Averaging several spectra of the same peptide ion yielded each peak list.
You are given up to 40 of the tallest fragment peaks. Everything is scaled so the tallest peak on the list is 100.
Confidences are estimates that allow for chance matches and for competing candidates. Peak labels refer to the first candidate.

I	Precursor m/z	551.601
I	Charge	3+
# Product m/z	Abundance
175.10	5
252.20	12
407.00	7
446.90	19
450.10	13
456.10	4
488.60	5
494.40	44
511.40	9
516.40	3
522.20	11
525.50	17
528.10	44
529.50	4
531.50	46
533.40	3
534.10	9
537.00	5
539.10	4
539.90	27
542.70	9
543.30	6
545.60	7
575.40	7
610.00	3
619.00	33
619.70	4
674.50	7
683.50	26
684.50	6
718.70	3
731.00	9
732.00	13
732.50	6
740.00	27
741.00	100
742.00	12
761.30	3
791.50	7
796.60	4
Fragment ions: 175.10 -> y1, 252.20 -> y4^2, 446.90 -> y7^2, 494.40 -> y12^3, 511.40 -> b9^2 or y8^2, 528.10 -> y13^3, 575.40 -> y9^2, 619.00 -> y10^2, 683.50 -> y11^2, 731.00 -> b13-H2O^2, 732.00 -> y12-H2O^2, 740.00 -> b13^2, 741.00 -> y12^2, 791.50 -> y13^2
Interpretation: ATDESKELFEGRDR, 0.99
Modified residues: none | Theoretical neutral mass: 1651.7802 Da | Share of listed intensity explained: 61% | Backbone bonds with an ion: 8 of 13 | Protein's organism: Escherichia coli

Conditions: The biological material was derived from Escherichia coli. Fragmentation was done with CID. Fragments were measured at unit resolution, so match them within 0.5 m/z.